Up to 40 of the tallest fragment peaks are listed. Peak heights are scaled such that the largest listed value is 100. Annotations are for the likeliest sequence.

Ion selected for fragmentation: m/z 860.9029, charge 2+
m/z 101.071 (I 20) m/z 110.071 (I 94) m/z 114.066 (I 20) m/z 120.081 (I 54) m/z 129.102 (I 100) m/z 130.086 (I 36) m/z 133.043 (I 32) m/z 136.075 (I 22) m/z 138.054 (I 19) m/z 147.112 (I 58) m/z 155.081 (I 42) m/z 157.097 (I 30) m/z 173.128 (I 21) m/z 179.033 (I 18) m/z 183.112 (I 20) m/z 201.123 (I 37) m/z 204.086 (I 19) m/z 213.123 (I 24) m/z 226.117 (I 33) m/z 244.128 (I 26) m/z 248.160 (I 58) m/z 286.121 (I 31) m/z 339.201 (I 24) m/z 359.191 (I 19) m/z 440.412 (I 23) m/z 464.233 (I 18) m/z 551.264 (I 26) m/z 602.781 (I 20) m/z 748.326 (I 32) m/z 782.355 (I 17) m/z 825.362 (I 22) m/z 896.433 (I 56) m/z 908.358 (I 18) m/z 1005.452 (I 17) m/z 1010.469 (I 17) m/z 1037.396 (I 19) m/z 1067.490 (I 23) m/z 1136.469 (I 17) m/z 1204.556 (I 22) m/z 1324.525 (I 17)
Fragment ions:
mz,ion
147.112,y1+
248.160,y2+
464.233,y4+
551.264,y5+
896.433,y8+
1010.469,y9+
1067.490,y10+
1204.556,y11+
602.781,y11++
157.097,b1+
244.128,b2+
825.362,b7+
130.086,y1-NH3+
359.191,y3-H2O+
782.355,y7-NH3+
226.117,b2-H2O+
339.201,b3-H2O+
1005.452,b9-H2O+
129.102,a1+
173.128,internal SL-CO
183.112,internal SL-H2O
201.123,internal SL
110.071,H immonium
120.081,F immonium
133.043,C(cam) immonium
ID: [+43.0058]-ISLC[+57.0215]HGNPTFSSETK
How sure: very likely
Mods: carbamylation on the N-terminus and carbamidomethylation on C4 | Elemental formula: C72H113N21O26S | Mass error: +1.5 ppm | Intensity explained: 72% | Bond coverage: 10 of 14 | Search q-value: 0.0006

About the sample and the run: Sample: Rattus norvegicus. Digestion was done with trypsin.